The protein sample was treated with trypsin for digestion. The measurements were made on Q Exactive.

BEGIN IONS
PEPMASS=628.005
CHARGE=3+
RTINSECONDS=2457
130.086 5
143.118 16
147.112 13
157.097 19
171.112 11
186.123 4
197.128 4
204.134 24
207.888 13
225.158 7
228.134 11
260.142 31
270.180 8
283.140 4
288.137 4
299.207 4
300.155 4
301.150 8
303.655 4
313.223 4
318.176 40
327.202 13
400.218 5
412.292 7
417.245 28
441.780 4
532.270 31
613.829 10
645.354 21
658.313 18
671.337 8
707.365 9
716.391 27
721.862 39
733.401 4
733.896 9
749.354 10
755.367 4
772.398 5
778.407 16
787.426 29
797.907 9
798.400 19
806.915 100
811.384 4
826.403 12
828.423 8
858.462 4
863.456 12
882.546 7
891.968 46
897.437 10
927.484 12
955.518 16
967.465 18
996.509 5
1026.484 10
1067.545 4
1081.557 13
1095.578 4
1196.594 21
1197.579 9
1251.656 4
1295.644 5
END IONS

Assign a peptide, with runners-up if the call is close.
VGIGLTDRDPAAALDVNGK (99%)

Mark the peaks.
130.086 [y1-NH3] | 143.118 [GI-CO internal] | 147.112 [y1] | 157.097 [b2] | 171.112 [GI internal] | 186.123 [y2-H2O] | 204.134 [y2] | 228.134 [GIG internal] | 270.180 [b3] | 299.207 [a4] | 300.155 [ALD internal] | 301.150 [y3-NH3] | 318.176 [y3] | 327.202 [b4] | 400.218 [y4-NH3] | 417.245 [y4] | 532.270 [y5] | 613.829 [y12++] | 645.354 [y6] | 671.337 [y13++] | 716.391 [y7] | 721.862 [y14++] | 778.407 [y15++] | 787.426 [y8] | 797.907 [y16-H2O++] | 798.400 [y16-NH3++] | 806.915 [y16++] | 858.462 [y9] | 863.456 [y17++] | 891.968 [y18++] | 927.484 [b9] | 955.518 [y10] | 1095.578 [b11]

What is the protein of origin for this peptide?
Uncharacterized protein (WL73_27920, A0A119M6G8, Burkholderia ubonensis), residues 391 to 409; the same sequence is also encoded elsewhere (other genes: 1).

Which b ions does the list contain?
b2, b3, b4, b9 and b11.

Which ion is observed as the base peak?
The ion y16++ gives the peak at m/z 806.915; it corresponds to the last 16 residues (GLTDRDPAAALDVNGK), charge 2+.

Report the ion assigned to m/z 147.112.
The ion observed at m/z 147.112 is y1. It represents the last residue (K), charge 1+.